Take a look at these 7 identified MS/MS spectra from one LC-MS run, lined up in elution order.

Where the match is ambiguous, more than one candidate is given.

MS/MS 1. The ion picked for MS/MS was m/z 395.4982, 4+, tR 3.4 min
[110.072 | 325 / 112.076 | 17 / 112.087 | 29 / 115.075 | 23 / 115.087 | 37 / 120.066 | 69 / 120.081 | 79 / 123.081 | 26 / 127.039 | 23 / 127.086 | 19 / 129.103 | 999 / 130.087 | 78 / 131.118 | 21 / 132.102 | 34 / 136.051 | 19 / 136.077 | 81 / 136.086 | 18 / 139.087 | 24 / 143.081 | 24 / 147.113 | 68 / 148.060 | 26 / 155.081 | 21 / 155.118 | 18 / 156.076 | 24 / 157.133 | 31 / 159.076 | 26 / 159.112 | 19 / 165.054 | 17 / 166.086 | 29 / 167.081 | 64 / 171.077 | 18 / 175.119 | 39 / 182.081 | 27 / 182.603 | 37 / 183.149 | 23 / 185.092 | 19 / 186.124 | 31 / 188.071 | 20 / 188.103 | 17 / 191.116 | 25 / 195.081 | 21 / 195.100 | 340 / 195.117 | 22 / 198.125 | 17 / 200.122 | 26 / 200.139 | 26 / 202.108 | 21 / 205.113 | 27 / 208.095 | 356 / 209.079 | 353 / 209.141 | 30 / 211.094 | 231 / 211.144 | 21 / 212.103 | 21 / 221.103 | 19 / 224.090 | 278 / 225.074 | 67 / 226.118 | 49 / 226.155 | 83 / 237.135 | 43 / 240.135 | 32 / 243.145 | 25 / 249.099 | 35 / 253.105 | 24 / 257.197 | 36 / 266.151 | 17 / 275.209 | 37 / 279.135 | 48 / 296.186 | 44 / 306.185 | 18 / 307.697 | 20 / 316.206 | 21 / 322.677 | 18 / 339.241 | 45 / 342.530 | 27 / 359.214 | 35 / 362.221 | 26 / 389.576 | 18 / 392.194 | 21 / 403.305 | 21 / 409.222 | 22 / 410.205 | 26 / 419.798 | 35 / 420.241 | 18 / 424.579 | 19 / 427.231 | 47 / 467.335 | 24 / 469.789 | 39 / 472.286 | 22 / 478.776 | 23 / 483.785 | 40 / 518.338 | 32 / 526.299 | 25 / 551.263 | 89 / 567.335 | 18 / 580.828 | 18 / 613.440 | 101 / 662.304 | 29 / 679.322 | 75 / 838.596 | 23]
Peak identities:
y_1-H2O: 129.103
y_5: 613.440
y_1-NH3: 130.087
y_1: 147.113
b_2-NH3: 226.118
b_4: 427.231
y_2: 275.209
y_2-H2O: 257.197
y_7++: 419.798
y_9-H2O++: 518.338
b_4-H2O++: 205.113
b_4-NH3: 410.205
b_2: 243.145
b_5: 526.299
y_7: 838.596
b_4-H2O: 409.222
y_3: 403.305
Proposed peptide: KNPSVNTPKPIKKK
Estimated probability: 0.90

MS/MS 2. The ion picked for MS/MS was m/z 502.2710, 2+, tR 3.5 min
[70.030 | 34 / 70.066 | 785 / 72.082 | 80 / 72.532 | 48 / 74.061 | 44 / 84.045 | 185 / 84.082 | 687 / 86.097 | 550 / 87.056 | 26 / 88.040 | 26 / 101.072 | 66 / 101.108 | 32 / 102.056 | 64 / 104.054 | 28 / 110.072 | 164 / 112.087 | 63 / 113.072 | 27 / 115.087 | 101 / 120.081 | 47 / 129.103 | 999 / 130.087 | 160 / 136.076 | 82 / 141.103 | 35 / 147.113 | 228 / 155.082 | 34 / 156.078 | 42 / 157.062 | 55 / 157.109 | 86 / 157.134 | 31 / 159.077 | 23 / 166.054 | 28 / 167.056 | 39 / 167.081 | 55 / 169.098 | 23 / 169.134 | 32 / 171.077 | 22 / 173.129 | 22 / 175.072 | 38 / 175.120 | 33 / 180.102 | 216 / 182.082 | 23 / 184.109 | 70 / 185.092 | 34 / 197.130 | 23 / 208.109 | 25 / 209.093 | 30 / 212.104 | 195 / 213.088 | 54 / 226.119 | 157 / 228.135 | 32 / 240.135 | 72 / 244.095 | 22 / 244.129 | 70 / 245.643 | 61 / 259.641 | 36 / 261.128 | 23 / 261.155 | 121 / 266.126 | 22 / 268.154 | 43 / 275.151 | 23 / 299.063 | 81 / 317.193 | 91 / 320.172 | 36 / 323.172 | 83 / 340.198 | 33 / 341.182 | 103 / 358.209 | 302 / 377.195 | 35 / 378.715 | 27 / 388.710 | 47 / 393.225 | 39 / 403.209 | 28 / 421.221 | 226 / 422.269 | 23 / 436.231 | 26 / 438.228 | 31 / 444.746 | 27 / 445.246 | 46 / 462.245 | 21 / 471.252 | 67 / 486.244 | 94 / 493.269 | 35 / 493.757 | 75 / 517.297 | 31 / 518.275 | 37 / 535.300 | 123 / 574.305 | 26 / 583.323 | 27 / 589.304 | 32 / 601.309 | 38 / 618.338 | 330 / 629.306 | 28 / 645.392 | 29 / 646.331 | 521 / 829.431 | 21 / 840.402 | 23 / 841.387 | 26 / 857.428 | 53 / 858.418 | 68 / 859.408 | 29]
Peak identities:
y_1-H2O: 129.103
imm. P: 70.066
imm. K-NH3: 84.082
b_5: 646.331
a_5: 618.338
y_3: 358.209
y_1: 147.113
b_3: 421.221
imm. Q-NH3: 84.045
y_1-NH3: 130.087
y_2: 261.155
y_3-NH3: 341.182
internal PQP: 323.172
imm. Y: 136.076
parent-NH3++: 493.757
y_2-NH3: 244.129
imm. Q: 101.072
imm. R-NH3: 112.087
b_7: 857.428
imm. T: 74.061
a_3: 393.225
b_4: 518.275
b_2: 320.172
b_4++: 259.641
parent-H2O++: 493.269
y_3-H2O: 340.198
imm. K: 101.108
b_3-H2O: 403.209
b_5-NH3: 629.306
y_5: 583.323
imm. N: 87.056
b_7-NH3: 840.402
a_7: 829.431
Proposed peptide: RYTPQPNK
Estimated probability: 0.99

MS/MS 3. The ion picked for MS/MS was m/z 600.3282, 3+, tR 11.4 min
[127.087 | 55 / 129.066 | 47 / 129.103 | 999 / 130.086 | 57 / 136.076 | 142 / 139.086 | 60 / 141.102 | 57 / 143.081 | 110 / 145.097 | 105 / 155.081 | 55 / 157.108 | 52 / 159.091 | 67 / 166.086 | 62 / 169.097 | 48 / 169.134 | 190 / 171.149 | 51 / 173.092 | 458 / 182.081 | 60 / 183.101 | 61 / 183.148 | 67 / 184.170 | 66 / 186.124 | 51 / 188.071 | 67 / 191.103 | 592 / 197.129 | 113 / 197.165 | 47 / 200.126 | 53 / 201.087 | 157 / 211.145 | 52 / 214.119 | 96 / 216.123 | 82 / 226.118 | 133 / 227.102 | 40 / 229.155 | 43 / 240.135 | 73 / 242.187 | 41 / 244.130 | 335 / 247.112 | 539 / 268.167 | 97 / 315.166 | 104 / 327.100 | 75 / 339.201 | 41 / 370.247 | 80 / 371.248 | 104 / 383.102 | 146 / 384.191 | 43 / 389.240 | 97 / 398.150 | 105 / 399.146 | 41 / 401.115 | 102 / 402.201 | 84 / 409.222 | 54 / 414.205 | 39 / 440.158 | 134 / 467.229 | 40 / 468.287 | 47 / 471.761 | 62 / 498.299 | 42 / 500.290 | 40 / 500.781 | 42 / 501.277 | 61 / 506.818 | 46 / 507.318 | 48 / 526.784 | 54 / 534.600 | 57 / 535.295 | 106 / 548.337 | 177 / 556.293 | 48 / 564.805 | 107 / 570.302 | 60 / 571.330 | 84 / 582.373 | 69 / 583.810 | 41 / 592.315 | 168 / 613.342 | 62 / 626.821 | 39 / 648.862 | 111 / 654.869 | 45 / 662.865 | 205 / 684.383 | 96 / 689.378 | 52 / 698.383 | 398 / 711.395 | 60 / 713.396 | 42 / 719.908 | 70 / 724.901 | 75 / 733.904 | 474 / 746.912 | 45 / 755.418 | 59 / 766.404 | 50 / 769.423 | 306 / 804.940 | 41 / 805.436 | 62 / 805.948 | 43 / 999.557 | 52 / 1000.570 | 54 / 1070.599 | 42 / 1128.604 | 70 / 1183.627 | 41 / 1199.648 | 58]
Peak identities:
y_2: 191.103
b_14++: 733.904
y_2-H2O: 173.092
b_13++: 698.383
y_3-H2O: 244.130
b_15++: 769.423
b_12++: 662.865
b_10++: 564.805
y_4-H2O: 315.166
internal PVA: 268.167
internal AAA: 214.119
b_4: 402.201
b_14-H2O++: 724.901
b_10: 1128.604
b_16++ isotope: 805.436
b_13-H2O++: 689.378
b_9: 999.557
b_10-NH3++: 556.293
b_4-H2O: 384.191
internal PVAA: 339.201
b_16++: 804.940
b_9++: 500.290
Proposed peptide: ASKDVKRVDEPVAAAATA
Estimated probability: 0.99

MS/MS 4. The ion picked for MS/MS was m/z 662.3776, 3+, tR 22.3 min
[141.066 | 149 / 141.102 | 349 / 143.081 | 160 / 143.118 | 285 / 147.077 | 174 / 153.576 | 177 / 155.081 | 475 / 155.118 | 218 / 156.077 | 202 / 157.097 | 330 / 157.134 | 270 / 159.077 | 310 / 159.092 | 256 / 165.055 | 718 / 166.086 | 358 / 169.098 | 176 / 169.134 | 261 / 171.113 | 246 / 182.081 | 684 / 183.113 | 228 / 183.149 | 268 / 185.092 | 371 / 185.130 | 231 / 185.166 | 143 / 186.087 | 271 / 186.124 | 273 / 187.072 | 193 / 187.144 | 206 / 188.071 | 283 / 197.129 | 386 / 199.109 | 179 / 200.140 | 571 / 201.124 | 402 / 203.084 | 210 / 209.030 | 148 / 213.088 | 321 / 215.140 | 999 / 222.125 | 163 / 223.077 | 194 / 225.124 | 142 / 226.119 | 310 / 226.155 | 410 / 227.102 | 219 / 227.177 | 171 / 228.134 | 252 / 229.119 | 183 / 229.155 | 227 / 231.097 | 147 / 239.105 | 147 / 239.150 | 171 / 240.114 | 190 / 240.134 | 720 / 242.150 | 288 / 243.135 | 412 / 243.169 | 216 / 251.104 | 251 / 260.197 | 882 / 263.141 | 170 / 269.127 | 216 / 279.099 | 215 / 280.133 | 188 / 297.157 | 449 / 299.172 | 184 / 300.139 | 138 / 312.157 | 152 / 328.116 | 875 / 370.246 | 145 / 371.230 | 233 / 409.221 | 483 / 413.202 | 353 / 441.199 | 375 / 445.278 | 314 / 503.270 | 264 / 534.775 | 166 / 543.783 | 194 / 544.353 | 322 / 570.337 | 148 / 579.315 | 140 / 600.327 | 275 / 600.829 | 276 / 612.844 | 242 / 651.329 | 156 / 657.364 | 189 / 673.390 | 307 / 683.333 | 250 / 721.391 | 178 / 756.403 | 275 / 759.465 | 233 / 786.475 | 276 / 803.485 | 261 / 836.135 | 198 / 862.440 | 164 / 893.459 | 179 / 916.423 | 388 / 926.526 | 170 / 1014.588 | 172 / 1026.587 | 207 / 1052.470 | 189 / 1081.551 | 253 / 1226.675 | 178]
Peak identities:
y_2: 260.197
y_4: 445.278
y_6: 673.390
b_10++ isotope: 600.829
y_7: 786.475
b_10++: 600.327
y_3-NH3: 371.230
y_2-NH3: 243.169
b_9++: 543.783
b_12++: 721.391
y_11: 1226.675
y_9: 1014.588
b_9-H2O++: 534.775
y_3-H2O: 370.246
Proposed peptide: KKM[+15.9949]NKLPDDIIEVGQKL
Estimated probability: 0.90

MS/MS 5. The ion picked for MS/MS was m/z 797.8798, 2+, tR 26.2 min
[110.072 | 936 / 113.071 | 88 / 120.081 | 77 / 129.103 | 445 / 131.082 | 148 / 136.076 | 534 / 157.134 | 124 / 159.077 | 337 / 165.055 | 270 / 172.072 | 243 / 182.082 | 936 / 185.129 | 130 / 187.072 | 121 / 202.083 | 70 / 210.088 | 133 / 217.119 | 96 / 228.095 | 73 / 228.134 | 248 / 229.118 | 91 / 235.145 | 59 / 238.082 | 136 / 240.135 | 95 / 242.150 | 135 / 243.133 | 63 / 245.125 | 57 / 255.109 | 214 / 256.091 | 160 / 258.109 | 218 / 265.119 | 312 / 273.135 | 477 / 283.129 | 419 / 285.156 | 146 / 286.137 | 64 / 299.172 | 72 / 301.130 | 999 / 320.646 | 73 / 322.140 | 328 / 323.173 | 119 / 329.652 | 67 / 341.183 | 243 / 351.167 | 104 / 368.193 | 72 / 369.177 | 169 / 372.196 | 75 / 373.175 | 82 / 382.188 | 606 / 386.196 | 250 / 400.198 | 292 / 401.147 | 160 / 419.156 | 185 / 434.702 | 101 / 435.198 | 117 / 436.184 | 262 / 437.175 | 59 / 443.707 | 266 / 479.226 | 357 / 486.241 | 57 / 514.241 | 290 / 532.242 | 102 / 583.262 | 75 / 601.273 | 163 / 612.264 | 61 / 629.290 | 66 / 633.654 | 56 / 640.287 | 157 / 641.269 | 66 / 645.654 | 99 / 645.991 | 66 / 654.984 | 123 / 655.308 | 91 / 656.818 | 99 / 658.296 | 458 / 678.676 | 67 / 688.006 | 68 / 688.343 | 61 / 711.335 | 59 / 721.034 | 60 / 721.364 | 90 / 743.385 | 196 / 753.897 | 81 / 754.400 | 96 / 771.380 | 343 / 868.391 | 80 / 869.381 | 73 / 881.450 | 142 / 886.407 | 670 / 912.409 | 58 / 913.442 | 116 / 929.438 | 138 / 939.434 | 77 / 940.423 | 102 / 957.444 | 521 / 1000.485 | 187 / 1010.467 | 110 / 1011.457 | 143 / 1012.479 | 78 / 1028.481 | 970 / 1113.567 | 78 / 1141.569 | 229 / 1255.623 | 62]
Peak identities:
b_2: 301.130
b_10: 1028.481
imm. H: 110.072
y_1: 182.082
b_8: 886.407
b_3-H2O: 382.188
imm. Y: 136.076
b_9: 957.444
a_2: 273.135
b_6: 658.296
y_2: 283.129
b_9++: 479.226
b_7: 771.380
internal GT: 159.077
y_3-H2O: 322.140
y_2-H2O: 265.119
b_3: 400.198
b_4: 514.241
b_8++: 443.707
y_4-H2O: 436.184
b_7++: 386.196
internal LN: 228.134
internal NG: 172.072
b_11: 1141.569
internal DAA: 258.109
a_7: 743.385
a_10: 1000.485
b_5: 601.273
b_6-H2O: 640.287
internal GT-CO: 131.082
internal LNG: 285.156
b_10-NH3: 1011.457
internal AL: 185.129
internal AL-CO: 157.134
internal DA: 187.072
b_8-NH3++: 435.198
b_10-H2O: 1010.467
b_9-NH3: 940.423
b_8-H2O++: 434.702
b_13++: 656.818
internal ID: 229.118
internal SGID: 373.175
b_8-H2O: 868.391
a_11: 1113.567
b_9-H2O: 939.434
b_5-H2O: 583.262
b_8-NH3: 869.381
internal ALN: 299.172
internal NS: 202.083
b_6-NH3: 641.269
Proposed peptide: HYVNSGIDAALNGTY
Estimated probability: 0.99

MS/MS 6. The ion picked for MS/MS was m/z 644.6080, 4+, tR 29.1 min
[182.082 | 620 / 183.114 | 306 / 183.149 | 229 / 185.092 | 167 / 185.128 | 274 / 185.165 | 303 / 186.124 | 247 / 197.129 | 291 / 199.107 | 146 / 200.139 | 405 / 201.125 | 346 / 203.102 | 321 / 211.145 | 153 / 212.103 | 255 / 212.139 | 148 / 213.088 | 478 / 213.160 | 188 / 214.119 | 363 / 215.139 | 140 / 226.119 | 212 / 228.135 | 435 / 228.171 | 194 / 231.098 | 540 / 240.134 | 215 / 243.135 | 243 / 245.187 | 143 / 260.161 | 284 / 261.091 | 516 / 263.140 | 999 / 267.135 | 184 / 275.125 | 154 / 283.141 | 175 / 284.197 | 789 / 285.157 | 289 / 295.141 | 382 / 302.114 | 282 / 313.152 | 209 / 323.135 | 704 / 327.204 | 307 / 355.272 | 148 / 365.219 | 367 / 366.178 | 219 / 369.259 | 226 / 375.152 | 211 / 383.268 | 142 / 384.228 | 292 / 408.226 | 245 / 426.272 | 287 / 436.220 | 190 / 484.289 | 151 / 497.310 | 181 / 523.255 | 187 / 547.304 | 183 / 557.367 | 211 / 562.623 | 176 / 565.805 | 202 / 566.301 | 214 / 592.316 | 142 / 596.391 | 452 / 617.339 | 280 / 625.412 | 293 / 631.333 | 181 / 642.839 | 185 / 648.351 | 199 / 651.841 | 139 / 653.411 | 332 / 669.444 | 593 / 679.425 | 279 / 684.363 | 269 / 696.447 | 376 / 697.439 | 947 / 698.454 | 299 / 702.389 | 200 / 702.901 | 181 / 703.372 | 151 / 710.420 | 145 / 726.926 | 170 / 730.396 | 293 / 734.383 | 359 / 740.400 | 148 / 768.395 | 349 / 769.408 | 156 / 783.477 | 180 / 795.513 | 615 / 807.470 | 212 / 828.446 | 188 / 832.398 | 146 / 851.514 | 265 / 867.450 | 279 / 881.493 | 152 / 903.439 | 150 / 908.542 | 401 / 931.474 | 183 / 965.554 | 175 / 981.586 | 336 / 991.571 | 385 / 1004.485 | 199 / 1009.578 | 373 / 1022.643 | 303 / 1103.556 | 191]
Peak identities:
b_6: 697.439
a_6: 669.444
b_5: 596.391
b_9: 908.542
b_10-H2O: 991.571
internal NTP-H2O: 295.141
b_10: 1009.578
y_3: 365.219
y_13++: 734.383
a_10: 981.586
y_3++: 183.114
a_2: 185.165
y_6: 730.396
b_6-H2O: 679.425
y_7: 867.450
b_8: 851.514
internal PGG: 212.103
b_3: 369.259
internal HEV: 366.178
internal TASD: 375.152
internal NTP: 313.152
y_11++: 648.351
b_2: 213.160
y_18-NH3++: 931.474
y_9++: 547.304
Proposed peptide: VLRINTPGGTVTASDIIHHEVKAF
Estimated probability: 0.99

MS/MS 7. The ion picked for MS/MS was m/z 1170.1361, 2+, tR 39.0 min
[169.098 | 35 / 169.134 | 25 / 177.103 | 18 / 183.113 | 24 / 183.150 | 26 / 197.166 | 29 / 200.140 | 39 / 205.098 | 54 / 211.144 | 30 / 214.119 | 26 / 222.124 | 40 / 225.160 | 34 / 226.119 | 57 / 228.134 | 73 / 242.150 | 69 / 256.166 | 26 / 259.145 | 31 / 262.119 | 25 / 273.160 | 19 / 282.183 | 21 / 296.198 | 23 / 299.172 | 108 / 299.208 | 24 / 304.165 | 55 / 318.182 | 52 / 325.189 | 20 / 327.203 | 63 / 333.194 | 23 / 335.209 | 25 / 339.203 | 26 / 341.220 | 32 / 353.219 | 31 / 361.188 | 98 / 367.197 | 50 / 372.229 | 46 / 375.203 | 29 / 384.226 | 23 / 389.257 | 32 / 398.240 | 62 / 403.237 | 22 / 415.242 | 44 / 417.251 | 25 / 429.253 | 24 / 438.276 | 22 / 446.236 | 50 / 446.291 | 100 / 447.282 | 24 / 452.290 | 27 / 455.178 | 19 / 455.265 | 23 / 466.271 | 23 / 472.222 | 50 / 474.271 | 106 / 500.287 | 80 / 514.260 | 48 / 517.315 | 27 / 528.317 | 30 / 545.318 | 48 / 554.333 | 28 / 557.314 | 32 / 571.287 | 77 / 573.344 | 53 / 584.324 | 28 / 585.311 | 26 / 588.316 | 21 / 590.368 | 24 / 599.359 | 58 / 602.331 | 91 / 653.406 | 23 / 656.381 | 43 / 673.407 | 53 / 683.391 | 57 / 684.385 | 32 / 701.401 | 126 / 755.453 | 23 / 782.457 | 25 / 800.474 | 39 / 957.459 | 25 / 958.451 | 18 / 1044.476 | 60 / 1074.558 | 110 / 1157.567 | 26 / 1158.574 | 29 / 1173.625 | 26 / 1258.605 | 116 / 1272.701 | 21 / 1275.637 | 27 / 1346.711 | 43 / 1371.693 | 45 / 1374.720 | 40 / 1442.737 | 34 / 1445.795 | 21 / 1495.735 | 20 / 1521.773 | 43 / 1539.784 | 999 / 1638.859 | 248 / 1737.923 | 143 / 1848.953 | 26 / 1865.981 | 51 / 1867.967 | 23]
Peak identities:
y_14: 1539.784
y_15: 1638.859
y_16: 1737.923
b_7: 701.401
y_11: 1258.605
internal GLQ: 299.172
b_5: 474.271
b_4: 361.188
b_6: 602.331
internal QV: 228.134
internal LQ: 242.150
internal QVV: 327.203
internal GLQV: 398.240
y_9: 1044.476
b_7-H2O: 683.391
b_3: 304.165
internal FG: 205.098
a_7: 673.407
internal FGL: 318.182
y_17: 1865.981
y_12: 1371.693
y_14-H2O: 1521.773
b_8: 800.474
internal QV-CO: 200.140
internal PA: 169.098
y_13: 1442.737
internal LQV: 341.220
y_10 isotope: 1158.574
b_6-H2O: 584.324
y_10: 1157.567
internal NV: 214.119
y_17-NH3: 1848.953
b_6-NH3: 585.311
internal VFGL: 417.251
b_8-H2O: 782.457
a_4: 333.194
internal VVP: 296.198
internal PAI: 282.183
internal FG-CO: 177.103
Proposed peptide: GVFGLQVVPAITISGRYDSNVF
Estimated probability: 0.90

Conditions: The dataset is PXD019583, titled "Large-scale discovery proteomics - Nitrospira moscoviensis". Sampled organism(s): Nitrospira moscoviensis. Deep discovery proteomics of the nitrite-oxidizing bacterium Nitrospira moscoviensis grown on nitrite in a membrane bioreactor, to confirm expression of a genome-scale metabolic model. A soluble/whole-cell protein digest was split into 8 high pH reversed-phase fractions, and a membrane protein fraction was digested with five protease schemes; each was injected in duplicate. The sample: strain: M-1; genome: NZ_CP011801.1; material: cells; medium: NOB mineral salts medium with nitrite; setting: membrane bioreactor, steady state; extract: membrane protein fraction (DDM solubilised). The proteins underwent chymotrypsin digestion. MS instrument: Q Exactive.